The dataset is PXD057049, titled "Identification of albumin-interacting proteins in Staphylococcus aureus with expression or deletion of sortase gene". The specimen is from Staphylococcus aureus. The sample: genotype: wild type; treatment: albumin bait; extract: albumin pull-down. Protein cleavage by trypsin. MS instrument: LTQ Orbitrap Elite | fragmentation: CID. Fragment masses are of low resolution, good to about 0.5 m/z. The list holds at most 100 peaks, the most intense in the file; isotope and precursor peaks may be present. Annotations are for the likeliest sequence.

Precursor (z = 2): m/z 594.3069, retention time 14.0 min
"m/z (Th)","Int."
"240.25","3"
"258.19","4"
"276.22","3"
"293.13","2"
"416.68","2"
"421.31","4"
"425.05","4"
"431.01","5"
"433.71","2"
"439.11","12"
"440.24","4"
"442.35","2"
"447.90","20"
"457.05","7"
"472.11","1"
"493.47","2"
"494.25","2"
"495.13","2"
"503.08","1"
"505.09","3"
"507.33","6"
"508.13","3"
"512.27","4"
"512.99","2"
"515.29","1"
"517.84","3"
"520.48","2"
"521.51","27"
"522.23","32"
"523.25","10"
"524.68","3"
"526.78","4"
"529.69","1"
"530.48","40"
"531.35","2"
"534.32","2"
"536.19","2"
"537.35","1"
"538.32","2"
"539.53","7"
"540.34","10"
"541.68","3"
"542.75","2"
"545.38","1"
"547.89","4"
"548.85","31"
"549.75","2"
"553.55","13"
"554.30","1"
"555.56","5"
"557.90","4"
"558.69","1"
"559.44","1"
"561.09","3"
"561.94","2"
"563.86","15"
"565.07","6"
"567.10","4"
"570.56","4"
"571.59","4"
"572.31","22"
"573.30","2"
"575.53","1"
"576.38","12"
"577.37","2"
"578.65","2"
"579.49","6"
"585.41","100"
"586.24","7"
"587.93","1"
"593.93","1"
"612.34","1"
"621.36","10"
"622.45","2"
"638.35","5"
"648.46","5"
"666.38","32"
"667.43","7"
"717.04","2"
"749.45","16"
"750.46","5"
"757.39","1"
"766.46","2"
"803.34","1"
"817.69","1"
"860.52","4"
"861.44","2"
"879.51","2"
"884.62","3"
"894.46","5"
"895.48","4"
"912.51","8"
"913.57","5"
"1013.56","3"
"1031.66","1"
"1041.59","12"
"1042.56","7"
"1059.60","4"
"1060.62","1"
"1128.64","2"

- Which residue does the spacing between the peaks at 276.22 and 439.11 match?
  Delta = 162.89; match: tyrosine (Y) (residue mass 163.06).

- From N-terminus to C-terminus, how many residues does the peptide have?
  It contains 9 residues.

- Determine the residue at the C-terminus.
  The residue is lysine (K).

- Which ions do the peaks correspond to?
  m/z 276.22: y2+ +EK
m/z 439.11: y3+ +Y
m/z 666.38: y5+ +VK
m/z 522.23: b4+
m/z 621.36: b5+ +V
m/z 749.45: b6+ +K
m/z 912.51: b7+ +Y
m/z 1041.59: b8+ +E
m/z 521.51: b8++
m/z 258.19: y2-H2O+
m/z 421.31: y3-H2O+
m/z 648.46: y5-H2O+
m/z 894.46: b7-H2O+
m/z 447.90: b7-H2O++
m/z 585.41: precursor-H2O++
m/z 440.24: y3+ 13C
m/z 523.25: b4+ 13C
m/z 622.45: b5+ 13C
m/z 667.43: y5+ 13C
m/z 750.46: b6+ 13C
m/z 913.57: b7+ 13C
m/z 1042.56: b8+ 13C

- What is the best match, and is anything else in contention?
  RYSDVKYEK
Match confidence: 98%

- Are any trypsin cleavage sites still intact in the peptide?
  2 left uncut: after R1 and K6.